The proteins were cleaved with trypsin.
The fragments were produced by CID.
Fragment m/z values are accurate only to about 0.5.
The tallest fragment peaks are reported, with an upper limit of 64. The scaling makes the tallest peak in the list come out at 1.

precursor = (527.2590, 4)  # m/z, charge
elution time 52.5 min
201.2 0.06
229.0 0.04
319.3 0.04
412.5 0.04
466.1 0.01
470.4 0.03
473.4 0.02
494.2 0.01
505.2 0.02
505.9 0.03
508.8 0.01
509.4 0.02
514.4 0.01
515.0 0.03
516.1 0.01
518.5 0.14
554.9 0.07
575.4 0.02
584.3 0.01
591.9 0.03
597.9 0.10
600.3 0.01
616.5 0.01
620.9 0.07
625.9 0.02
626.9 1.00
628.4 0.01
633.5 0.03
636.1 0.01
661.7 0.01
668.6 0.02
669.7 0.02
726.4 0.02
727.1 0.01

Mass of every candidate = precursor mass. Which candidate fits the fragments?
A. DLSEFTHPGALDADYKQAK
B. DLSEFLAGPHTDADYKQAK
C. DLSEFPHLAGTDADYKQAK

Pick C, DLSEFPHLAGTDADYKQAK.

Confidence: 0.99
Ions assigned:
319.3: y5^2+
412.5: y7^2+
473.4: y13^3+
554.9: y15^3+
597.9: y16^3+
626.9: y17^3+
229.0: b2
633.5: b12-H2O^2+